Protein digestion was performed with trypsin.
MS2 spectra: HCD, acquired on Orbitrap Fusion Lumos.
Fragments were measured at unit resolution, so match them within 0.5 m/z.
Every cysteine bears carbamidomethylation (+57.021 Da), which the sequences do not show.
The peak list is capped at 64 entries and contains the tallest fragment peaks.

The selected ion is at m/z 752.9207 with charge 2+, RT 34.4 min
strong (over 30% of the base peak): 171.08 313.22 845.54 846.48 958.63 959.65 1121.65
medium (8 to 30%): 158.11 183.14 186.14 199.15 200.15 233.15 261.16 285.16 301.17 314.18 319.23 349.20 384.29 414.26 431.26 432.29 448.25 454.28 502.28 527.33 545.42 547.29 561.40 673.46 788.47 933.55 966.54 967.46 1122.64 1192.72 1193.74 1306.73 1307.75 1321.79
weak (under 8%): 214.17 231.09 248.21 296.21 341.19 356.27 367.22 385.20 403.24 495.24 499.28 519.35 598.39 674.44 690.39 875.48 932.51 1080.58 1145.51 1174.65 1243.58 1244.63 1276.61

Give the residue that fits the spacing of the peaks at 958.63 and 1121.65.
Measured gap 163.02 versus residue mass 163.06: a match to tyrosine (Y).

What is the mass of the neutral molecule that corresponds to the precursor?
That works out to 1503.827 Da: (m/z − 1.00728) × 2.

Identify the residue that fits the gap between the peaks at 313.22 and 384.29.
Gap 71.07: alanine (A), residue mass 71.04.

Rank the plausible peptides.
VVNAYIGDQLIATK
Reliability: 99%

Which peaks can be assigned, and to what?
m/z 171.08: a2
m/z 199.15: b2
m/z 231.09: y2-NH3
m/z 248.21: y2
m/z 285.16: a3
m/z 296.21: b3-NH3
m/z 301.17: y3-H2O
m/z 313.22: b3
m/z 319.23: y3
m/z 356.27: a4
m/z 367.22: b4-NH3
m/z 384.29: b4
m/z 385.20: b4 isotope
m/z 414.26: y4-H2O or y8-H2O++
m/z 432.29: y4
m/z 519.35: a5
m/z 527.33: y5-H2O
m/z 545.42: y5
m/z 547.29: b5
m/z 561.40: y10++
m/z 673.46: y6
m/z 674.44: y6 isotope
m/z 788.47: y7
m/z 845.54: y8
m/z 846.48: y8 isotope
m/z 932.51: a9
m/z 958.63: y9
m/z 959.65: y9 isotope
m/z 1121.65: y10
m/z 1122.64: y10 isotope
m/z 1174.65: y11-H2O
m/z 1192.72: y11
m/z 1193.74: y11 isotope
m/z 1306.73: y12
m/z 1307.75: y12 isotope